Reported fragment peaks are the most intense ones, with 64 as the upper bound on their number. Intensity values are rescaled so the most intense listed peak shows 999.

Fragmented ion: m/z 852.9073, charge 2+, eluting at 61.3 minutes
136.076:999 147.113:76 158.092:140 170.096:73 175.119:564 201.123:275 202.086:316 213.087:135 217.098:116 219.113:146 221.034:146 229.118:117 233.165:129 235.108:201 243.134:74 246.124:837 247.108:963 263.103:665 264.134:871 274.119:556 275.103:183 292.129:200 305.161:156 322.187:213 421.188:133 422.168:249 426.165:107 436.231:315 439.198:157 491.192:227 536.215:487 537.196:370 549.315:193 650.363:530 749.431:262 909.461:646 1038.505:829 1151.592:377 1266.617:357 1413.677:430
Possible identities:
1. QYFDIEC(cam)VTLNFR, confident, 99%
PTMs: carbamidomethylation on C7; Molecular formula: C77H113N19O23S; Explained intensity: 77%; Cleavages seen: 11 of 12; Taxon: Equus caballus; Measured neutral mass: 1703.800 Da; Residues whose order the peaks leave open: Q1-Y2
Fragment matches:
136.076 999 imm. Y
147.113 76 unassigned
158.092 140 y1-NH3
170.096 73 unassigned
175.119 564 y1
201.123 275 int(VT)
202.086 316 unassigned
213.087 135 unassigned
217.098 116 unassigned
219.113 146 unassigned
221.034 146 unassigned
229.118 117 int(DI)
233.165 129 unassigned
235.108 201 int(FD-CO)
243.134 74 int(IE)
246.124 837 unassigned
247.108 963 unassigned
263.103 665 int(FD)
264.134 871 a2
274.119 556 b2-H2O
275.103 183 b2-NH3
292.129 200 b2
305.161 156 y2-NH3
322.187 213 y2
421.188 133 b3-H2O
422.168 249 b3-NH3
426.165 107 int(YFD)
436.231 315 y3
439.198 157 b3
491.192 227 unassigned
536.215 487 b4-H2O
537.196 370 b4-NH3
549.315 193 y4
650.363 530 y5
749.431 262 y6
909.461 646 y7
1038.505 829 y8
1151.592 377 y9
1266.617 357 y10
1413.677 430 y11

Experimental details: The origin of the sample is Equus caballus. Recorded for this sample: material: synovial fluid; health: healthy; collection: post mortem, abattoir; extract: ProteoMiner low-abundance protein enrichment, on-bead tryptic digest. Digestion enzyme: trypsin. MS instrument: Q Exactive.